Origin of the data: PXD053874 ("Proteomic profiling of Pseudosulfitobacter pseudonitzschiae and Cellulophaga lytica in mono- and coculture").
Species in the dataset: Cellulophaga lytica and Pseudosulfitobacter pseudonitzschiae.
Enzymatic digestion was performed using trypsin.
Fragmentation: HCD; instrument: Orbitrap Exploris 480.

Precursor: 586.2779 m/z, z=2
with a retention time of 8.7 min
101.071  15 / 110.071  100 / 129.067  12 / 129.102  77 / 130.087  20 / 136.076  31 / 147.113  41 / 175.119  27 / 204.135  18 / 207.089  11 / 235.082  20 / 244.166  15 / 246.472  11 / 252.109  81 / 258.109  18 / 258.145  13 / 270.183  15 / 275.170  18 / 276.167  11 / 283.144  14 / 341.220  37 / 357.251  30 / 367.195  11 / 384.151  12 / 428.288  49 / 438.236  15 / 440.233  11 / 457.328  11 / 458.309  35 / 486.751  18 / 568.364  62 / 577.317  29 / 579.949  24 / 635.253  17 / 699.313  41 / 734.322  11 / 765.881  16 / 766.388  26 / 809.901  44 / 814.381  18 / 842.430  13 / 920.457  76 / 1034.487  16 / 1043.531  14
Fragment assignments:
147.11  y1
204.14  y2
275.17  y3
438.24  y4
920.46  y9
1034.49  y10
252.11  b2
635.25  b6
734.32  b7
129.10  y1-H2O
130.09  y1-NH3
258.15  y3-NH3
235.08  b2-NH3
384.15  int(NPGD)
110.07  imm H
136.08  imm Y
Proposed sequence: HNPGDNVYAGK
How sure: very strong, 99%
Modified residues: none
Molecular formula: C50H74N16O17
Monoisotopic mass: 1170.5418 Da
Precursor mass error: -0.5 ppm
Bonds covered: 7 of 10
From protein: Large ribosomal subunit protein bL27 (rpmA, F0RE86)
Order not shown by the fragments: P3-N6